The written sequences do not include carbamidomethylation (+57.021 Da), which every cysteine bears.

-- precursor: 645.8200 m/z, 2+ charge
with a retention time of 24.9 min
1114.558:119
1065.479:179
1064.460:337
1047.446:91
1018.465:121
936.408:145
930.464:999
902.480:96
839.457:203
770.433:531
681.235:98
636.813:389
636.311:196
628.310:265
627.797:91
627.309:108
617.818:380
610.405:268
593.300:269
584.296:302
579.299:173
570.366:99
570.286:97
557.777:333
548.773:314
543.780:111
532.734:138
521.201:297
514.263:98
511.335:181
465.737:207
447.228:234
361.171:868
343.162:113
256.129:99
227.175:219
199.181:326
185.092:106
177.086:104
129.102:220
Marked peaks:
177.09,y2
185.09,PS internal
199.18,a2
227.18,b2
256.13,PSA internal
343.16,y4-H2O
361.17,y4
465.74,b7^2
511.34,b4
514.26,b8^2
521.20,y5
532.73,y9^2
548.77,b9-H2O^2
557.78,b9^2
584.30,b10-H2O^2
593.30,b10^2
610.41,b5
636.81,precursor-H2O^2
681.24,y6
770.43,b6
930.46,b7
936.41,y8
1047.45,y9-NH3
1064.46,y9
1114.56,b9
Peptide candidates:
* LLQRVCCPSAS - high
Chemical formula: C52H91N17O17S2
Theoretical neutral mass: 1289.6220 Da
Mass error: +2.6 ppm
Share of listed intensity explained: 73%
Cleavages seen: 9 of 10
Measured neutral mass: 1289.625 Da
Order not fixed by the main ion series: none

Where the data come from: Sample conditions: run type: standard. The technique used to fragment the peptides was HCD. These are synthetic peptides, not a digest.